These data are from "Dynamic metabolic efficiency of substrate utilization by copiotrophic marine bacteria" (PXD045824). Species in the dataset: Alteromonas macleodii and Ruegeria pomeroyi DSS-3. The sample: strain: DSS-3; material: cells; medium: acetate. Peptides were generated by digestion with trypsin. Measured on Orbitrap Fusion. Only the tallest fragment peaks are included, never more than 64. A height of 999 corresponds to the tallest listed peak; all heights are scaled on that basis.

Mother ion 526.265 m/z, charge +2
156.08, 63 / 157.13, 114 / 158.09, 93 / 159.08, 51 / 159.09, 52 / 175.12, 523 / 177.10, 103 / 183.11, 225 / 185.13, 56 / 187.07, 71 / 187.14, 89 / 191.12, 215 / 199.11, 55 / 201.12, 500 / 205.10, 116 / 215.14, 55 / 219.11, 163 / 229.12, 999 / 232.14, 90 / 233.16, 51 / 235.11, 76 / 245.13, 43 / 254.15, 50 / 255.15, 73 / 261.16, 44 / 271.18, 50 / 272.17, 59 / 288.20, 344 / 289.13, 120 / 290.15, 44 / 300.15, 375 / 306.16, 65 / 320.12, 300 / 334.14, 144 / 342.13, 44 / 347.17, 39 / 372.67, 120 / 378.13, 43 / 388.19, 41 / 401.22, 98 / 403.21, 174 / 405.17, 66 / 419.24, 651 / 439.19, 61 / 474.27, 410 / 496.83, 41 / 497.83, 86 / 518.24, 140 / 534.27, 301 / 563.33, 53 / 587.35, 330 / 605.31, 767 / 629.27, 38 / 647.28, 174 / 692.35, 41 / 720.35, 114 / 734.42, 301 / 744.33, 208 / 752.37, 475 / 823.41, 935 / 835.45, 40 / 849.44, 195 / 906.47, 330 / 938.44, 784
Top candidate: IDAFADLMR
Confidence: almost certain
Modifications: none; Molecular formula: C46H74N12O14S; Intensity explained: 58%; Protein match: Acetolactate synthase small subunit (ilvN, Q5LQB4); Species: Ruegeria pomeroyi; Neutral mass: 1050.515 Da
Fragment assignments: 158.09 (y1-NH3) | 159.08 (internal DA-CO) | 175.12 (y1) | 187.07 (internal DA) | 191.12 (internal AF-CO) | 201.12 (a2) | 219.11 (internal AF) | 229.12 (b2) | 245.13 (internal LM) | 289.13 (y2-NH3) | 290.15 (internal AFA) | 300.15 (b3) | 306.16 (y2) | 334.14 (internal DAF) | 419.24 (y3) | 534.27 (y4) | 605.31 (y5) | 752.37 (y6) | 823.41 (y7) | 938.44 (y8)